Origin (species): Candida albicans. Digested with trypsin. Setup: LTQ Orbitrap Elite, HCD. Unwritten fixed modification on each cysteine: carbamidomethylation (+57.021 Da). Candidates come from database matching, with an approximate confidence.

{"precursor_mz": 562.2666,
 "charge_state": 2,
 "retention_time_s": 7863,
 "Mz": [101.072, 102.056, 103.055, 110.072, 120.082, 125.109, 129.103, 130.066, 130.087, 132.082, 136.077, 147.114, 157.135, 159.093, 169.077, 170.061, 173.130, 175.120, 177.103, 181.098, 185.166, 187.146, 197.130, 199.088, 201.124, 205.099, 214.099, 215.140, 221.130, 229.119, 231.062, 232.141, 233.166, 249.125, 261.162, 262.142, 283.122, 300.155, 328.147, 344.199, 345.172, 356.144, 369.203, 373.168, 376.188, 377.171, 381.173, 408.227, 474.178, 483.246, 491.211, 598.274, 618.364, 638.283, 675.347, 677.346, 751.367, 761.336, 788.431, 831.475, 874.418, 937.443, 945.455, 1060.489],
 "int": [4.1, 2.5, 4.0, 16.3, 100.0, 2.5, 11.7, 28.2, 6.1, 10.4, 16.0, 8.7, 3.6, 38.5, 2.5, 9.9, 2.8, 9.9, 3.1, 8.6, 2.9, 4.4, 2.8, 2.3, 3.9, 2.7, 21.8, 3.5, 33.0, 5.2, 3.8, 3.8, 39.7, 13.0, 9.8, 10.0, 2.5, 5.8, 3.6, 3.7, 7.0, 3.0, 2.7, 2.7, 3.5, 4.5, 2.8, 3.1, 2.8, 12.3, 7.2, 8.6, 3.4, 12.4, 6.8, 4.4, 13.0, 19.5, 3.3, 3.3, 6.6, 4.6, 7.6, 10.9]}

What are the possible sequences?
WWLFNDDK
Estimated probability: 99%

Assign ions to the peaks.
  147.11 y1
  262.14 y2
  377.17 y3
  491.21 y4
  638.28 y5
  751.37 y6
  376.19 y6(2+)
  937.44 y7
  373.17 b2
  129.10 y1-H2O
  130.09 y1-NH3
  345.17 a2
  120.08 F immonium
  159.09 W immonium
Probably co-isolated: FITFLDAIYDNHGR (3+, m/z 561.29): y1 175.12, y2 232.14, b2 261.16, y3 369.20, y4 483.25, y5 598.27, y6 761.34, y7 874.42, y8 945.46, y9 1060.49